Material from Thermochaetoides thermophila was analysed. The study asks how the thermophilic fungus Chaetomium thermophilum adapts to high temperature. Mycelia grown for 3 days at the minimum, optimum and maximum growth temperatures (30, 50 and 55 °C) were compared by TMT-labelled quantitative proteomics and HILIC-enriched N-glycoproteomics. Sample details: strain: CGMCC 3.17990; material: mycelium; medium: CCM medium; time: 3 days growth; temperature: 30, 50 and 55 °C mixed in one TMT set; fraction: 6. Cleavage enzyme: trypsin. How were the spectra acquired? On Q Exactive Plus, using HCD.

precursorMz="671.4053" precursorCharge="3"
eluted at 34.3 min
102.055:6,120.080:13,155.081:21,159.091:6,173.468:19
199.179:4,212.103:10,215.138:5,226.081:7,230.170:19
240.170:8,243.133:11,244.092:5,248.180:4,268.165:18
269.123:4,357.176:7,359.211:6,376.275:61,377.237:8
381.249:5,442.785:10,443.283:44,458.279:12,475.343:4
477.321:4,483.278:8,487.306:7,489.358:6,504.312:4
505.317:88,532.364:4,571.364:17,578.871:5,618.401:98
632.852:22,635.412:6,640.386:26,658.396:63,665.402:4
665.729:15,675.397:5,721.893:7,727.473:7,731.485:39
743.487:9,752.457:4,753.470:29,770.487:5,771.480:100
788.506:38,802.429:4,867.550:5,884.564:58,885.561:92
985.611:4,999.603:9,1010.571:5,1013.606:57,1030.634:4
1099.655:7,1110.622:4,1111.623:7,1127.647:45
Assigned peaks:
771.480,b5
618.401,y3
885.561,y6
505.317,y2
658.396,b4
376.275,y1
884.564,b6
1013.606,b7
1127.647,b8
443.283,y6++
731.485,y4
788.506,y5
753.470,b5-H2O
640.386,b4-H2O
155.081,internal-PG
230.170,whole tag
268.165,internal-PGL
571.364,b3
665.729,prec-NH3+++
458.279,b2
243.133,internal-LE
212.103,internal-NP
999.603,y7
743.487,a5
487.306,y2-H2O
1099.655,a8
1111.623,y8-NH3
226.081,internal-EN-H2O
357.176,internal-LEN
359.211,b1
102.055,Imm-E
244.092,internal-EN
381.249,internal-PGLL
215.138,internal-LE-CO
1110.622,b8-NH3
269.123,internal-NPG
985.611,a7
665.402,prec-H2O+++
Best hit: (tmt)-Q(deam)VLSILENPGLLEK(tmt) - 99%
Modifications: a TMT 6/10/11-plex tag on the N-terminus, deamidation on Q1 and a TMT 6/10/11-plex tag on K14 | Elemental formula: C86[13C]8H160N18[15N]2O27 | Calculated monoisotopic mass: 2011.1971 Da | Share of listed intensity explained: 85% | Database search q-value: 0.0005 | Precursor neutral mass: 2011.194 Da | Order taken from the database: none